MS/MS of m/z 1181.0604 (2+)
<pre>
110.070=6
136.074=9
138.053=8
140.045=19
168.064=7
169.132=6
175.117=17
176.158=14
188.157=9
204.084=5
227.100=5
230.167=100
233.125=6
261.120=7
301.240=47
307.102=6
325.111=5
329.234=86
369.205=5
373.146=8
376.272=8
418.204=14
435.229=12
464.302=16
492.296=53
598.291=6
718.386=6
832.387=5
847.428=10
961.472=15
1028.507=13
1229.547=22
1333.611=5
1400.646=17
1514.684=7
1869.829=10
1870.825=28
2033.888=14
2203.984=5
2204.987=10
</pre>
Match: (+229.16)-VYPEENPGW(+31.99)PVSFYPYR
Reliability: probable
Mods: a TMT 6/10/11-plex tag on the N-terminus and dioxidation on W9
Elemental formula: C110[13C]4H154N23[15N]O31
Calculated mass: 2360.1316 Da
Matched intensity: 76%
Bonds covered: 10 of 16
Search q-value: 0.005
Protein's organism: Nematostella vectensis
Neutral mass: 2360.106 Da
Order not shown by the fragments: P3-E4, P7-W9, P10-V11, S12-F13, P15-Y16
Annotation: imm(Y) 136.074 | y1 175.117 | PE internal 227.100 | intact tag 230.167 | YP-CO internal 233.125 | YP internal 261.120 | a1 301.240 | b1 329.234 | PGW(+31.99) internal 373.146 | y3-NH3 418.204 | y3 435.229 | a2 464.302 | b2 492.296 | y4 598.291 | b4 718.386 | y6 832.387 | b5 847.428 | b6 961.472 | y8 1028.507 | y9-NH3 1229.547 | b9 1333.611 | y11 1400.646 | y12 1514.684 | y15 1869.829

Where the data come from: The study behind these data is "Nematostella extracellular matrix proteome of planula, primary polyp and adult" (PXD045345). This sample is of Nematostella vectensis origin. Enzyme used for proteolysis: trypsin. Tandem mass spectra were obtained on Q Exactive.